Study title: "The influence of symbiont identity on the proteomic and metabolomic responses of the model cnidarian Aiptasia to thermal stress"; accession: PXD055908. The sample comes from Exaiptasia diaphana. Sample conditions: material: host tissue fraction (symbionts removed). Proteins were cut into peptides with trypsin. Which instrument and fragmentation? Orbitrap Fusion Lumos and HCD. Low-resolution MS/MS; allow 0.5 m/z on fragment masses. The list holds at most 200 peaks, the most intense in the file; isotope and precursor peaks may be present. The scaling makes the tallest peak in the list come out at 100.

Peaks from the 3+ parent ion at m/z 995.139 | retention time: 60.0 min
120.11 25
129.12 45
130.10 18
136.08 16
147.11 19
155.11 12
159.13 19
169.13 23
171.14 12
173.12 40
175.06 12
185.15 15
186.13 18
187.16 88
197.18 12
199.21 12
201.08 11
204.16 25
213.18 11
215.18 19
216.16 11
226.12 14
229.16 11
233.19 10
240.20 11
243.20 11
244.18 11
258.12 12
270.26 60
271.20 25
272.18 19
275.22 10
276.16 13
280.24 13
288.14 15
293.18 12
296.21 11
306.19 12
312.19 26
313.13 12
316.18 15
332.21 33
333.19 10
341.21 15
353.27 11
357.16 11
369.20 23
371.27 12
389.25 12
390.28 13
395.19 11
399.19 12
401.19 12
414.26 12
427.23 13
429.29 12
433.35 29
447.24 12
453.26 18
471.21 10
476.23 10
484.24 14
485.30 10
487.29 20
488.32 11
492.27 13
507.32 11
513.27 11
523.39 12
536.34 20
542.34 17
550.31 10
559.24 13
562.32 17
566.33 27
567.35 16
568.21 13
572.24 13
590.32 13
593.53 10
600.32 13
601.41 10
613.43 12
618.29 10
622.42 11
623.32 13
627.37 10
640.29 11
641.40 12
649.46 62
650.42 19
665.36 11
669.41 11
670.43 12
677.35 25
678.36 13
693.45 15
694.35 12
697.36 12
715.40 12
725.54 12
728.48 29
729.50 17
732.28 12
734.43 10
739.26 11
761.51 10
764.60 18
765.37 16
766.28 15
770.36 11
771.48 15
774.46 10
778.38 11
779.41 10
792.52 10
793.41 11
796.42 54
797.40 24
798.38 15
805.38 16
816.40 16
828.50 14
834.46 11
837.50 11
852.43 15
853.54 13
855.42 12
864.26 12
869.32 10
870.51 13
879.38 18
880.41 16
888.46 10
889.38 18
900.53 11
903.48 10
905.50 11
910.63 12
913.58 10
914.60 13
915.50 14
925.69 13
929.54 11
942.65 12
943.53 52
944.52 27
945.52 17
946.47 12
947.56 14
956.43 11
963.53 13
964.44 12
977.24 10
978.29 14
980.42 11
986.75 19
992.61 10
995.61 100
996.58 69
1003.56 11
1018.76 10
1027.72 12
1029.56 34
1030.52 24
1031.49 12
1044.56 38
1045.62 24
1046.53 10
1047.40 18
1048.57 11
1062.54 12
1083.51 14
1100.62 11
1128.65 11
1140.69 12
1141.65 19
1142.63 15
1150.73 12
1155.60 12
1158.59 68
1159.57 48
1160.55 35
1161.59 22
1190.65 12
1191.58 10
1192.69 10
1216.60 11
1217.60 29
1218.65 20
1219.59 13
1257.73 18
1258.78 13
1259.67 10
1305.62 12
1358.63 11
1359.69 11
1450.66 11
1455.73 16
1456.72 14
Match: C[+39.9949]YKGGKPDGTLGPVDPTVESNYEFLEK, more likely than not, 65%
Observed mass: 2982.395 Da
Fragment ions: [(120.11, "F immonium"), (129.12, "y1-H2O"), (136.08, "Y immonium"), (147.11, "y1"), (276.16, "y2"), (371.27, "y3-H2O"), (389.25, "y3"), (492.27, "b4"), (536.34, "y4"), (665.36, "y5"), (677.35, "b6"), (678.36, "b6 iso1"), (728.48, "y12++"), (774.46, "b7"), (828.50, "y6"), (889.38, "b8"), (913.58, "b18++"), (1029.56, "y8"), (1030.52, "y8 iso1"), (1047.40, "b10"), (1048.57, "b10 iso1"), (1158.59, "y9"), (1159.57, "y9 iso1"), (1217.60, "b12"), (1218.65, "b12 iso1"), (1257.73, "y10"), (1258.78, "y10 iso1"), (1358.63, "y11"), (1359.69, "y11 iso1"), (1455.73, "y12"), (1456.72, "y12 iso1")]